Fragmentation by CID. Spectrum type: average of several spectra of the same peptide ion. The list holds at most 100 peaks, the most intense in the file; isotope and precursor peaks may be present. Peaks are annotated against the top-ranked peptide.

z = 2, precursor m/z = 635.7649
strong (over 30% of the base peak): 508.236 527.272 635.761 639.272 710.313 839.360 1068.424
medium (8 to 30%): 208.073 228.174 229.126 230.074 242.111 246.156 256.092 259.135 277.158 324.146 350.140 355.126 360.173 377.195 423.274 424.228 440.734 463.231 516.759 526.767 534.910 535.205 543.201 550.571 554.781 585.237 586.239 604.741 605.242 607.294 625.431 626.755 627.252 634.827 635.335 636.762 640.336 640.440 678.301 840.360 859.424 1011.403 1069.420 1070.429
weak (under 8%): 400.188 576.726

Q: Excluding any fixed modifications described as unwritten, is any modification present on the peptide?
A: None to report.

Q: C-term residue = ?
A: That is arginine (R).

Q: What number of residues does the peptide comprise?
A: Length: 12 residues.

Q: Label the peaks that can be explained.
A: y2 (246.156), y3 (377.195), y4 (508.236), y5 (639.272), y6 (710.313), y7 (839.360), y9 (1011.403), y10 (1068.424), y11(2+) (585.237), y2-NH3 (229.126), y3-NH3 (360.173), y11-NH3(2+) (576.726), b3-H2O (242.111), b6-H2O (543.201), precursor-H2O(2+) (626.755), precursor-NH3(2+) (627.252), precursor(2+) (635.761), internal GGD (230.074), y7 13C (840.360), y10 13C (1069.420), y10 13C2 (1070.429)

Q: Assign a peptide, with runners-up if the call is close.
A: TTGGDEAMMMAR
Match confidence: near certain, 99%

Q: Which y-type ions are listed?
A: y2, y3, y4, y5, y6, y7, y9, y10 and y11.

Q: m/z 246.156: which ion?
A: You are looking at y2 at m/z 246.156, which corresponds to the last 2 residues (AR), charge 1+.